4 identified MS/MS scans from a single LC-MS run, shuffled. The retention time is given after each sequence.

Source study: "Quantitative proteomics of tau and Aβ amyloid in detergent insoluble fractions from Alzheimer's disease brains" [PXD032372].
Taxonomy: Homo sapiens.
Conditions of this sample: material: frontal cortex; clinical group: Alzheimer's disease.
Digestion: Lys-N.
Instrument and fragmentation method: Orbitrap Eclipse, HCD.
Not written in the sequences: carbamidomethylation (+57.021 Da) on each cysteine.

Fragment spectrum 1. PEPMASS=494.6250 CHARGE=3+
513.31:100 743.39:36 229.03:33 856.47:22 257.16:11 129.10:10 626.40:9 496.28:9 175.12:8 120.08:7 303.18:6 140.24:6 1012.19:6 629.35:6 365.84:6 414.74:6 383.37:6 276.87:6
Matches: {"KGLLGCNIIPLQR": 0.99}
Fragment ions:
175.12: y1
257.16: y4^2
303.18: y2
496.28: y4-NH3
513.31: y4
626.40: y5
629.35: b6
743.39: b7
856.47: b8
RT: 71.0 min

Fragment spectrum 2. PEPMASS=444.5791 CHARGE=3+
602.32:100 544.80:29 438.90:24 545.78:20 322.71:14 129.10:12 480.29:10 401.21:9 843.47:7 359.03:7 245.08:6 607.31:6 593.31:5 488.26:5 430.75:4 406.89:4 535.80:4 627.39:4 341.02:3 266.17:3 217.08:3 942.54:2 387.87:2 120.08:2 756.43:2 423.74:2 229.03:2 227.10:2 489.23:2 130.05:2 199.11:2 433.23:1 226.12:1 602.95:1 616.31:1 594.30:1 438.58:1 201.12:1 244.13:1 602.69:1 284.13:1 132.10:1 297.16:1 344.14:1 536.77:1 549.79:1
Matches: {"KDEVSESRRLL": 0.99}
Fragment ions:
132.10: y1
217.08: int(SE)
226.12: b2-H2O
227.10: b2-NH3
244.13: b2
245.08: int(DE)
322.71: y5^2
344.14: int(DEV)
430.75: y7^2
438.58: prec-H2O^3
438.90: prec-NH3^3
480.29: y8^2
535.80: y9-H2O^2
544.80: y9^2
593.31: y10-H2O^2
602.32: y10^2
627.39: y5-NH3
756.43: y6-NH3
843.47: y7-NH3
942.54: y8-NH3
RT: 30.3 min

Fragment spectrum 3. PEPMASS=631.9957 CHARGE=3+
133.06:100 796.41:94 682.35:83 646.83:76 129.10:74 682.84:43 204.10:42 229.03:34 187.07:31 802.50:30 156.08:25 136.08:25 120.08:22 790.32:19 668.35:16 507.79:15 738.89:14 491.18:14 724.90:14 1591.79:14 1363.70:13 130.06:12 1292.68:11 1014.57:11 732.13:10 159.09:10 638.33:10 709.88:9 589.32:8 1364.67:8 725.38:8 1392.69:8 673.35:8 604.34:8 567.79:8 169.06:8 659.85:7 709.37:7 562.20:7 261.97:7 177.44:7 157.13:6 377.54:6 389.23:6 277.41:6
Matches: {"KAYVRLAPDYDALDVAN": 0.99}
Fragment ions:
133.06: y1
136.08: immonium Y
187.07: y2-NH3
204.10: y2
491.18: int(PDYD)
507.79: b9^2
589.32: b10^2
638.33: b11-NH3^2
646.83: b11^2
673.35: b12-H2O^2
682.35: b12^2
738.89: b13^2
796.41: b14^2
802.50: b7
1014.57: b9
1363.70: b12
1591.79: b14
RT: 71.2 min

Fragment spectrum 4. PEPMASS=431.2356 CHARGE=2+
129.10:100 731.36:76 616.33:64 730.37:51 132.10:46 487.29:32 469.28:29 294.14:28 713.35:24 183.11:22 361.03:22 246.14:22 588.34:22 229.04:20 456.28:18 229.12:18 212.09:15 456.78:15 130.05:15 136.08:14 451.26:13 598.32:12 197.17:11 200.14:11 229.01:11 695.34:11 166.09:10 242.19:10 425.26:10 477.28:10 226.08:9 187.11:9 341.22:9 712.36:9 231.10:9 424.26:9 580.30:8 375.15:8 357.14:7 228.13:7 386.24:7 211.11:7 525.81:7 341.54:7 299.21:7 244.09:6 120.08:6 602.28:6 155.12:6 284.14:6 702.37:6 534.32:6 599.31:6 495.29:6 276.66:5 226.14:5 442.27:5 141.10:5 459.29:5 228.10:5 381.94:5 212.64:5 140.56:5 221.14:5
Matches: {"KIGSTENL": 0.98}
Fragment ions:
132.10: y1
228.13: y2-H2O
229.12: y2-NH3
242.19: b2
246.14: y2
299.21: b3
375.15: int(GSTE)
386.24: b4
459.29: a5
469.28: b5-H2O
487.29: b5
588.34: a6
598.32: b6-H2O
602.28: y6-H2O
616.33: b6
712.36: b7-H2O
713.35: b7-NH3
730.37: b7
RT: 27.8 min